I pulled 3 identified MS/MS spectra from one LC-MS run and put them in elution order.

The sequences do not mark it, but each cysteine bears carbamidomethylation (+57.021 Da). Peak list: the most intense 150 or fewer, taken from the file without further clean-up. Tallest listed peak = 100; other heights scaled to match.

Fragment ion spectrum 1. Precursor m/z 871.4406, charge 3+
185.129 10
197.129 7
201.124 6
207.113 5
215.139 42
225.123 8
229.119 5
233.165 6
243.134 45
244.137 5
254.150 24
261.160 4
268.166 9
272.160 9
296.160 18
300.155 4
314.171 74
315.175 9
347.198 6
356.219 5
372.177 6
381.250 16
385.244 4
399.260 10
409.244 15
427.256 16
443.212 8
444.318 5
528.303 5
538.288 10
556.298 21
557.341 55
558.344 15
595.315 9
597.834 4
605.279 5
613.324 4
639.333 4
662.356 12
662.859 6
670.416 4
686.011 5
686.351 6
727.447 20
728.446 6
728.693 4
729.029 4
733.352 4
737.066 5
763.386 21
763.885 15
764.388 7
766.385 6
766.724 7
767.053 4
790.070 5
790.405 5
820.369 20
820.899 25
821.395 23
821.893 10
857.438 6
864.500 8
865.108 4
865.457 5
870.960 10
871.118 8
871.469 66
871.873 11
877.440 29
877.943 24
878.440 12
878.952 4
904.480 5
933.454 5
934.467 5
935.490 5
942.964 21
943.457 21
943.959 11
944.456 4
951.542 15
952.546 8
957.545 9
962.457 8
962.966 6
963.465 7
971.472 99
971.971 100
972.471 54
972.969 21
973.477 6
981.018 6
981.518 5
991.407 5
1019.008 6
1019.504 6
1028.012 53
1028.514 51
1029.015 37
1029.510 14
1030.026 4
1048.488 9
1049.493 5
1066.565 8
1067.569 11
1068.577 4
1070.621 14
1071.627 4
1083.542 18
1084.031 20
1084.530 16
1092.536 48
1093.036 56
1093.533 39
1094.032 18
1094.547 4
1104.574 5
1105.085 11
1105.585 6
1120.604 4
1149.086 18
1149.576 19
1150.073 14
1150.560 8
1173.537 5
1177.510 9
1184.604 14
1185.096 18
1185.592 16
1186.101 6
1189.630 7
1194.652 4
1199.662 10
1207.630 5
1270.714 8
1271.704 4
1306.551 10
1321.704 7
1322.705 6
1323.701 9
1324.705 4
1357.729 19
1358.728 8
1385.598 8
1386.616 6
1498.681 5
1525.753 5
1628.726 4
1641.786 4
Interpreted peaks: 557.341 is y5, 727.447 is y7, 864.500 is y8, 951.542 is y9, 1066.565 is y10, 1194.652 is y11, 597.834 is y11 2+, 1323.701 is y12, 662.356 is y12 2+, 1525.753 is y14, 763.386 is y14 2+, 820.899 is y15 2+, 877.440 is y16 2+, 942.964 is y17 2+, 971.472 is y18 2+, 1028.012 is y19 2+, 1092.536 is y20 2+, 1149.086 is y21 2+, 766.385 is y21 3+, 1184.604 is y22 2+, 790.070 is y22 3+, 243.134 is b2, 314.171 is b3, 427.256 is b4, 556.298 is b5, 857.438 is b8, 962.457 is y18-H2O 2+, 1019.008 is y19-H2O 2+, 1084.031 is y20-NH3 2+, 225.123 is b2-H2O, 296.160 is b3-H2O, 409.244 is b4-H2O, 538.288 is b5-H2O, 215.139 is a2, 399.260 is a4, 528.303 is a5, 865.108 is precursor-NH3 3+, 185.129 is internal-LA, 201.124 is internal-ID-CO, 229.119 is internal-ID, 268.166 is internal-GIP, 300.155 is internal-ELG, 356.219 is internal-IEL, 381.250 is internal-GIPL, 244.137 is b2 isotope, 315.175 is b3 isotope, 558.344 is y5 isotope, 662.859 is y12 2+ isotope, 728.446 is y7 isotope, 763.885 is y14 2+ isotope, 764.388 is y14 2+ 2nd isotope, 766.724 is y21 3+ isotope, 767.053 is y21 3+ 2nd isotope, 790.405 is y22 3+ isotope, 821.395 is y15 2+ isotope, 821.893 is y15 2+ 2nd isotope, 877.943 is y16 2+ isotope, 878.440 is y16 2+ 2nd isotope, 943.457 is y17 2+ isotope, 943.959 is y17 2+ 2nd isotope, 944.456 is y17 2+ 3rd isotope, 952.546 is y9 isotope, 962.966 is y18-H2O 2+ isotope, 963.465 is y18-H2O 2+ 2nd isotope, 971.971 is y18 2+ isotope, 972.471 is y18 2+ 2nd isotope, 972.969 is y18 2+ 3rd isotope, 1019.504 is y19-H2O 2+ isotope, 1028.514 is y19 2+ isotope, 1029.015 is y19 2+ 2nd isotope, 1029.510 is y19 2+ 3rd isotope, 1067.569 is y10 isotope, 1068.577 is y10 2nd isotope, 1084.530 is y20-NH3 2+ isotope, 1093.036 is y20 2+ isotope, 1093.533 is y20 2+ 2nd isotope, 1094.032 is y20 2+ 3rd isotope, 1185.096 is y22 2+ isotope, 1185.592 is y22 2+ 2nd isotope, 1186.101 is y22 2+ 3rd isotope, 1324.705 is y12 isotope
Peptide candidates:
1) ELAIELGMIDSDEKDSHGIPLTAR picked at isotope +2 (0.99)
Protein match: 1-Cys peroxiredoxin (PSYICH_LOCUS8842, A0A9P0GD88); Location: 105-128; Species: Psylliodes chrysocephalus

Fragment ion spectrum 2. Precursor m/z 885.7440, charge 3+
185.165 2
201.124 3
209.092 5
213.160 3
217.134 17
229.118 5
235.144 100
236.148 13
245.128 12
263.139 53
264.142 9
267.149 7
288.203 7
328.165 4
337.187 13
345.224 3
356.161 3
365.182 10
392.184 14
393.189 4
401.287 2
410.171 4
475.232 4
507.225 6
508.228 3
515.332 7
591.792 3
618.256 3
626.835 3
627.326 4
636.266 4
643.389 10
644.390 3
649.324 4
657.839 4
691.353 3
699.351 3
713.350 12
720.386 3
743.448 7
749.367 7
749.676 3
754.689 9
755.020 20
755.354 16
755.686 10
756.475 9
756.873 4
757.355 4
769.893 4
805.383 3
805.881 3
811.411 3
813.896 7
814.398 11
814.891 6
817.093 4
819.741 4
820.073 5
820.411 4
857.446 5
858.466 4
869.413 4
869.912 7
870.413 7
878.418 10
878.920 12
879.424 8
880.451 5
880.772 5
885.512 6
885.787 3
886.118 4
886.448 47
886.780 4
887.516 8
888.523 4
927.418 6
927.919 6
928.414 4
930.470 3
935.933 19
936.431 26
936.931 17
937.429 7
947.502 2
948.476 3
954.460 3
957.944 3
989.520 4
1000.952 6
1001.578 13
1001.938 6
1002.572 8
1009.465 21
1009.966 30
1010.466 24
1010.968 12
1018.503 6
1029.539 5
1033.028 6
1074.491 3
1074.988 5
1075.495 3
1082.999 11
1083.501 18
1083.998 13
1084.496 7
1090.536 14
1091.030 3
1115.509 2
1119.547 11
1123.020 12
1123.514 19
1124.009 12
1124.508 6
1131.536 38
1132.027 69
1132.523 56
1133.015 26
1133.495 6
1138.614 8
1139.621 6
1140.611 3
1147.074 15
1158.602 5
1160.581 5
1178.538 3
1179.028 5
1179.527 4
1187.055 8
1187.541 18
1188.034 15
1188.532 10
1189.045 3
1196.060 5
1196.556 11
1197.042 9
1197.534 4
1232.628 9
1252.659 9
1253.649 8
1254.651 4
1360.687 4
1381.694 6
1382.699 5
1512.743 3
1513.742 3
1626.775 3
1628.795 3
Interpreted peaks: 288.203 is y2, 401.287 is y3, 515.332 is y4, 643.389 is y5, 756.475 is y6, 887.516 is y7, 1138.614 is y9, 1252.659 is y10, 626.835 is y10 2+, 1381.694 is y11, 691.353 is y11 2+, 1512.743 is y12, 756.873 is y12 2+, 1626.775 is y13, 813.896 is y13 2+, 878.418 is y14 2+, 935.933 is y15 2+, 1009.465 is y16 2+, 1082.999 is y17 2+, 1131.536 is y18 2+, 754.689 is y18 3+, 1196.060 is y19 2+, 263.139 is b2, 392.184 is b3, 805.383 is y13-NH3 2+, 869.413 is y14-H2O 2+, 869.912 is y14-NH3 2+, 927.418 is y15-NH3 2+, 1000.952 is y16-NH3 2+, 1074.491 is y17-NH3 2+, 1123.020 is y18-NH3 2+, 1187.055 is y19-H2O 2+, 1187.541 is y19-NH3 2+, 245.128 is b2-H2O, 235.144 is a2, 201.124 is internal-VE-CO, 229.118 is internal-VE, 410.171 is internal-FFD, 507.225 is internal-PFFD, 636.266 is internal-PFFDE, 236.148 is a2 isotope, 264.142 is b2 isotope, 393.189 is b3 isotope, 508.228 is internal-PFFD isotope, 644.390 is y5 isotope, 755.020 is y18 3+ isotope, 755.354 is y18 3+ 2nd isotope, 755.686 is y18 3+ 3rd isotope, 805.881 is y13-NH3 2+ isotope, 814.398 is y13 2+ isotope, 870.413 is y14-NH3 2+ isotope, 878.920 is y14 2+ isotope, 879.424 is y14 2+ 2nd isotope, 888.523 is y7 isotope, 927.919 is y15-NH3 2+ isotope, 928.414 is y15-NH3 2+ 2nd isotope, 936.431 is y15 2+ isotope, 936.931 is y15 2+ 2nd isotope, 937.429 is y15 2+ 3rd isotope, 1009.966 is y16 2+ isotope, 1010.466 is y16 2+ 2nd isotope, 1010.968 is y16 2+ 3rd isotope, 1074.988 is y17-NH3 2+ isotope, 1075.495 is y17-NH3 2+ 2nd isotope, 1083.501 is y17 2+ isotope, 1083.998 is y17 2+ 2nd isotope, 1084.496 is y17 2+ 3rd isotope, 1123.514 is y18-NH3 2+ isotope, 1124.009 is y18-NH3 2+ 2nd isotope, 1124.508 is y18-NH3 2+ 3rd isotope, 1139.621 is y9 isotope, 1188.034 is y19-NH3 2+ isotope, 1188.532 is y19-NH3 2+ 2nd isotope, 1196.556 is y19 2+ isotope, 1382.699 is y11 isotope, 1513.742 is y12 isotope
Peptide candidates:
1) YVEPFFDENMENHNMLQNILR picked at isotope +2 (0.99)
Protein match: Uncharacterized protein (PSYICH_LOCUS10826, A0A9P0CZT8); Location: 91-111; Species: Psylliodes chrysocephalus

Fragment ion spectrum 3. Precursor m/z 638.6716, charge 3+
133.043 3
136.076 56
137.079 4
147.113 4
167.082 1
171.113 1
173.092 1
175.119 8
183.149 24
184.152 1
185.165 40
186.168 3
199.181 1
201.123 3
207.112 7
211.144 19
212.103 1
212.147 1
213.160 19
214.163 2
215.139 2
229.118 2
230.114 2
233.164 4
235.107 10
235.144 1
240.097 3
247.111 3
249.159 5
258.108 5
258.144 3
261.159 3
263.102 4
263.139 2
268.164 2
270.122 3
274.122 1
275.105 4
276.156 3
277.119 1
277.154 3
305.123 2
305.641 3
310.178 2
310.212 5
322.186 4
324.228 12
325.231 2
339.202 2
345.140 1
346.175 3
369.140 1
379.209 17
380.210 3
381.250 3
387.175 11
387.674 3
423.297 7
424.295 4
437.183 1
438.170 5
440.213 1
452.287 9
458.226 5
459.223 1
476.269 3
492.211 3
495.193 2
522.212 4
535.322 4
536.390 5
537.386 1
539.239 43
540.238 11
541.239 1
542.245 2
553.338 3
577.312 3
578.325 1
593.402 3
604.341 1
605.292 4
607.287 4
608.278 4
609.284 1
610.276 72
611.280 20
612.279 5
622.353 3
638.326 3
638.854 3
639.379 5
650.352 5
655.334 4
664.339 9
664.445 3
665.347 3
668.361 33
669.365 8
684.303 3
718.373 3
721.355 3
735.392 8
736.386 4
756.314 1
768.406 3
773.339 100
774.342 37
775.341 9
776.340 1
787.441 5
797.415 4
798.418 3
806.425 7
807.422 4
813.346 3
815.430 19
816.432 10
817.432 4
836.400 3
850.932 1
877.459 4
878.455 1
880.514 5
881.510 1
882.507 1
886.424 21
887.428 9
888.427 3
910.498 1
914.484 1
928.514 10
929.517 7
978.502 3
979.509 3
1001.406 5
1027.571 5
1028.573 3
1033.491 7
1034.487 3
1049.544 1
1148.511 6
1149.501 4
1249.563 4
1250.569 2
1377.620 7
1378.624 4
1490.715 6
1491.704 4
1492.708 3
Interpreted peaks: 175.119 is y1, 322.186 is y2, 379.209 is y3, 539.239 is y4, 270.122 is y4 2+, 610.276 is y5, 305.641 is y5 2+, 773.339 is y6, 387.175 is y6 2+, 886.424 is y7, 1033.491 is y8, 1148.511 is y9, 1249.563 is y10, 1377.620 is y12, 1490.715 is y13, 850.932 is y15 2+, 213.160 is b2, 310.212 is b3, 423.297 is b4, 593.402 is b6, 664.445 is b7, 880.514 is b9, 1027.571 is b10, 522.212 is y4-NH3, 756.314 is y6-NH3, 185.165 is a2, 171.113 is internal-LG, 173.092 is internal-AT, 183.149 is internal-LP-CO, 207.112 is internal-YA-CO, 211.144 is internal-LP, 212.103 is internal-GAT-H2O, 230.114 is internal-GAT, 233.164 is internal-FL-CO, 235.107 is internal-YA, 249.159 is internal-LY-CO, 261.159 is internal-FL, 263.102 is internal-DF, 277.154 is internal-LY, 324.228 is internal-LPI, 345.140 is internal-GATD, 381.250 is internal-PILG, 452.287 is internal-PILGA, 553.338 is internal-PILGAT, 133.043 is C(cam) immonium, 136.076 is Y immonium, 137.079 is Y immonium isotope, 184.152 is internal-LP-CO isotope, 186.168 is a2 isotope, 212.147 is internal-LP isotope, 214.163 is b2 isotope, 325.231 is internal-LPI isotope, 380.210 is y3 isotope, 387.674 is y6 2+ isotope, 540.238 is y4 isotope, 541.239 is y4 2nd isotope, 611.280 is y5 isotope, 612.279 is y5 2nd isotope, 774.342 is y6 isotope, 775.341 is y6 2nd isotope, 776.340 is y6 3rd isotope, 881.510 is b9 isotope, 882.507 is b9 2nd isotope, 887.428 is y7 isotope, 888.427 is y7 2nd isotope, 1028.573 is b10 isotope, 1034.487 is y8 isotope, 1250.569 is y10 isotope, 1378.624 is y12 isotope
Peptide candidates:
1) VLPILGATDFLYACGFR picked at isotope +1 (0.99)
Protein match: UBX domain-containing protein (PSYICH_LOCUS8379, A0A9P0CUS4); Location: 211-227; Species: Psylliodes chrysocephalus

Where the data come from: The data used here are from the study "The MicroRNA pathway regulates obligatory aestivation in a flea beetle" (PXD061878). Sample from Psylliodes chrysocephalus. The sample: material: whole body, adult females (pool of 4). The enzyme used for digestion was trypsin. Instrument: Q Exactive, HCD.